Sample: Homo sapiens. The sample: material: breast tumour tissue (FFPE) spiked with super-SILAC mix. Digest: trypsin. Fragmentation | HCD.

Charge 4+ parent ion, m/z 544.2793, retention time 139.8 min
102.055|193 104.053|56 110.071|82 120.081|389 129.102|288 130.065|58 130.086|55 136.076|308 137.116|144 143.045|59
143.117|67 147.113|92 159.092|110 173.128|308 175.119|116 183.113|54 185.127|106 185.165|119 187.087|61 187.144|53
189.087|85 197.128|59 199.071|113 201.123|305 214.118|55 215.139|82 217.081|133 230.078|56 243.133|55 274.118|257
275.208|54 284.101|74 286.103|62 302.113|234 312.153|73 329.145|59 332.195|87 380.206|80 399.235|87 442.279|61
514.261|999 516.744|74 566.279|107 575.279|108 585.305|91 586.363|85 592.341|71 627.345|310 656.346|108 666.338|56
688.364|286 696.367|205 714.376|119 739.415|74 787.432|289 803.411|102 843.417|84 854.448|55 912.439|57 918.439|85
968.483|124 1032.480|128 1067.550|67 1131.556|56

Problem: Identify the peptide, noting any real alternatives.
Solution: RLEDLSESIVNDFAYM(+15.99)KK (confident, 99%)

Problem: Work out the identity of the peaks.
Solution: b4 at 514.261 | immonium F at 120.081 | b5 at 627.345 | internal LS-CO at 173.128 | immonium Y at 136.076 | internal LS at 201.123 | y1-H2O at 129.102 | b6-H2O at 696.367 | immonium E at 102.055 | internal SE at 217.081 | y8 at 1032.480 | y8-CH4SO at 968.483 | b6 at 714.376 | internal SE-H2O at 199.071 | y5 at 656.346 | y9^2 at 566.279 | y6 at 803.411 | y1 at 147.113 | y4 at 585.305 | b3 at 399.235 | internal SE-CO at 189.087 | y7 at 918.439 | b7 at 843.417 | internal LE-CO at 215.139 | y6-CH4SO at 739.415 | y8^2 at 516.744 | y5-CH4SO at 592.341 | y9-CH4SO at 1067.550 | internal VND at 329.145 | b8-H2O at 912.439 | y11^2 at 666.338 | internal ND at 230.078 | immonium M at 104.053 | y9 at 1131.556 | internal LE at 243.133 | internal VN at 214.118 | y1-NH3 at 130.086 | y2 at 275.208 | internal LS-H2O at 183.113

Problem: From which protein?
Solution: Transmembrane emp24 domain-containing protein 10 (TMED10, P49755), residues 153 to 170.

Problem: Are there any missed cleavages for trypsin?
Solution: 2; cleavage was missed after R1 and K17.

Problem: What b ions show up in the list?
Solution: b3, b4, b5, b6 and b7.

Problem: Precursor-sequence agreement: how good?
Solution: The expected m/z is 544.2754, making the error +7.2 ppm.